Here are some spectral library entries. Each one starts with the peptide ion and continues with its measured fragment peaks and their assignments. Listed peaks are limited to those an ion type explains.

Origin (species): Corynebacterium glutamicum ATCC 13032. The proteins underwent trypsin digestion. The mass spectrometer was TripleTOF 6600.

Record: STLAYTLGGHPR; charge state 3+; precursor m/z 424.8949
110.072:25 Imm-H
136.076:79 Imm-Y
161.093:21 a2+
171.077:10 b2-H2O+
175.119:21 y1+
189.087:12 b2+
237.125:13 YT-CO internal
252.110:16 GGH internal
255.145:19 y2-NH3+
265.120:9 YT internal
272.172:36 y2+
284.162:10 b3-H2O+
365.193:9 LGGH internal
409.227:8 y3+
466.247:19 y4+
492.258:8 b10-H2O++
506.249:8 y5-NH3+
523.272:100 y5+
636.355:61 y6+
737.403:52 y7+
900.465:17 y8+
971.499:8 y9+
Confidence: high, 99%